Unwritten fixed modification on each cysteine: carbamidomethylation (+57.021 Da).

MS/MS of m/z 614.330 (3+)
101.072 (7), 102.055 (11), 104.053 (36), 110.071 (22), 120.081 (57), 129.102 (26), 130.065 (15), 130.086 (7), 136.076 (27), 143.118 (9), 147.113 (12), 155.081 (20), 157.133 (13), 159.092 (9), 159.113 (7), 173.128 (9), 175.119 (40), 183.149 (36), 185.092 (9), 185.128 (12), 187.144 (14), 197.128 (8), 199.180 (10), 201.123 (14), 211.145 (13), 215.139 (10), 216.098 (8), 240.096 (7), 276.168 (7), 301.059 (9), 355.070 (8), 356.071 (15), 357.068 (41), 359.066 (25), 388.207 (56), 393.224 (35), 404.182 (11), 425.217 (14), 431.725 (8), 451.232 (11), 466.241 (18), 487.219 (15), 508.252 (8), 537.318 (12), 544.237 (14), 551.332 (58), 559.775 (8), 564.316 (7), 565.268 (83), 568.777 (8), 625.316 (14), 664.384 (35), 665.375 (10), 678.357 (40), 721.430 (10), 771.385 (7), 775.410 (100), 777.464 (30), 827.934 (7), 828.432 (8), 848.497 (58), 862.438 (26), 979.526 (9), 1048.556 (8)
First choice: SQLHVVLAMSPIGDAFR
Assignment confidence: confident, 99%
Mods: none | Molecular formula: C82H133N23O23S | Calculated mass: 1839.9665 Da | From protein: Dynein axonemal heavy chain 7 (DNAH7, Q8WXX0) | Location: 2467-2483 | Protein's organism: Homo sapiens | Order not fixed by the main ion series: S1-Q2, L3-H4, A15-F16
Peak identities:
imm(Q) 101.072
imm(M) 104.053
imm(H) 110.071
imm(F) 120.081
internal LA-CO 157.133
y1 175.119
internal PI-CO 183.149
internal SP 185.092
internal LA 185.128
internal PI 211.145
b2 216.098
y7²⁺ 388.207
y3 393.224
y8²⁺ 431.725
b4 466.241
y4 508.252
y5 565.268
b6 664.384
y6 678.357
y7 775.410
b7 777.464
b8 848.497
y8 862.438
b10-H2O 1048.556

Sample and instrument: The sample was taken from Homo sapiens. Recorded for this sample: material: ejaculated spermatozoa. Enzyme used for proteolysis: trypsin. Precursor fragmentation: HCD.